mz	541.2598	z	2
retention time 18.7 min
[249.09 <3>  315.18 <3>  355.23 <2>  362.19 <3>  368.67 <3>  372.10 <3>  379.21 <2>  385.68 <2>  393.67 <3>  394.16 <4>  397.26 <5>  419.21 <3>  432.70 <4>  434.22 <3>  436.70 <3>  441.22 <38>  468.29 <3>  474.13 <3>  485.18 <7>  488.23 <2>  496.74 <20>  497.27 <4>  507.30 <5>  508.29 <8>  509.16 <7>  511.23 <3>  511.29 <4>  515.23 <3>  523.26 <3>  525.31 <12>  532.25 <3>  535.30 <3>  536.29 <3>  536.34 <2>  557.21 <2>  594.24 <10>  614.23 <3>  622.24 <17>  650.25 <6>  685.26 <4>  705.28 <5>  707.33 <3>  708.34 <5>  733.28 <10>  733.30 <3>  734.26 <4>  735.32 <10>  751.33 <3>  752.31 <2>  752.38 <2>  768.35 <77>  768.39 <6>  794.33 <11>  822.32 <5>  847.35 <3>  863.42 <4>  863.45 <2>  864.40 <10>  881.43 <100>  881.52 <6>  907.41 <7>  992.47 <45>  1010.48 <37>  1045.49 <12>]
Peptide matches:
1. AELY(+79.97)QHLK | 99%
Modifications: phosphorylation on Y4
Theoretical neutral mass: 1080.5005 Da
Bond coverage: 6 of 7
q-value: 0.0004
From protein: Integrator complex subunit 13 (INTS13, Q9NVM9)
Location: 683-690
Observed mass: 1080.505 Da
Residues the ladder does not order: L7-K8
Peaks accounted for: int(Y(+79.97)Q) (372.10) | int(QHL) (379.21) | y3 (397.26) | y6-NH3 2+ (432.70) | y6 2+ (441.22) | int(LY(+79.97)Q) (485.18) | y7-H2O 2+ (496.74) | y4-H2O (507.30) | y4-NH3 (508.29) | int(Y(+79.97)QH) (509.16) | y4 (525.31) | precursor-H2O 2+ (532.25) | b4 (557.21) | int(LY(+79.97)QH) (622.24) | b5 (685.26) | y5 (768.35) | a6 (794.33) | b6 (822.32) | y6-NH3 (864.40) | y6 (881.43) | y7-H2O (992.47) | y7 (1010.48)

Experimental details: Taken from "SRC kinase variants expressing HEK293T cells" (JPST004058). The sample comes from Homo sapiens. Experimental condition: strain: HEK293T; material: cell lysate; extract: TiO2 phosphopeptide enrichment. Digestion protease: trypsin.